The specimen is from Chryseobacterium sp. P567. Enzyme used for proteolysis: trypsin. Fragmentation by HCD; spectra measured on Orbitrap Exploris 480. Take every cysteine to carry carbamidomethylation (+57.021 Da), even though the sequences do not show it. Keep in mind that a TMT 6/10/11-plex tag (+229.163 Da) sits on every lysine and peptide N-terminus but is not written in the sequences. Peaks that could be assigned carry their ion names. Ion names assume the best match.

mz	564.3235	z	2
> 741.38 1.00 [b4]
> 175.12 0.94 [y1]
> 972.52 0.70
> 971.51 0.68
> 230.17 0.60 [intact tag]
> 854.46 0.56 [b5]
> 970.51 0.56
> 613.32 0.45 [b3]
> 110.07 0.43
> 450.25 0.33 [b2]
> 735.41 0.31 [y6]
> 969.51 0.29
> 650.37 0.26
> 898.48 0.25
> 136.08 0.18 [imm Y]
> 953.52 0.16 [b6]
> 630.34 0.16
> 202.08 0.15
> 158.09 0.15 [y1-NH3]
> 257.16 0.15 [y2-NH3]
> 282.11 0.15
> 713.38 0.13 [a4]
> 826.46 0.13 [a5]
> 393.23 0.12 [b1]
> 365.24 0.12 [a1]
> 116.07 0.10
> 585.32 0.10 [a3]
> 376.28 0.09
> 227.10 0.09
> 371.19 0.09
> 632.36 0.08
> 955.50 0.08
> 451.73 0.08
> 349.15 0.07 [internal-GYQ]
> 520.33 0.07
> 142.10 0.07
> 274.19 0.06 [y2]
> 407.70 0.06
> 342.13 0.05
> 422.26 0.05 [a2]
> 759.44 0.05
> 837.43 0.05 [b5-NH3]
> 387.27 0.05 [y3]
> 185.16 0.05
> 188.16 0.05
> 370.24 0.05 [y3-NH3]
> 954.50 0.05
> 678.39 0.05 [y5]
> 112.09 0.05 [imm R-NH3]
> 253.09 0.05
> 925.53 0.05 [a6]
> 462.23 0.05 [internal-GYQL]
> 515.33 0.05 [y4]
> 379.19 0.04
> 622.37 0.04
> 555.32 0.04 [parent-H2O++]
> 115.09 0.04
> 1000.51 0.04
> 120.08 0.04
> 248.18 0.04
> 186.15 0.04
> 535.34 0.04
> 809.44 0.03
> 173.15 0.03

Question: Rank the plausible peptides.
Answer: YGYQLVR
Match probability: 99%

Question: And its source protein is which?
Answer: Tetratricopeptide repeat protein (AOB46_15035, A0A0N0IV97, Chryseobacterium indologenes), residues 188 to 194; the same sequence is also encoded elsewhere (other genes: 5).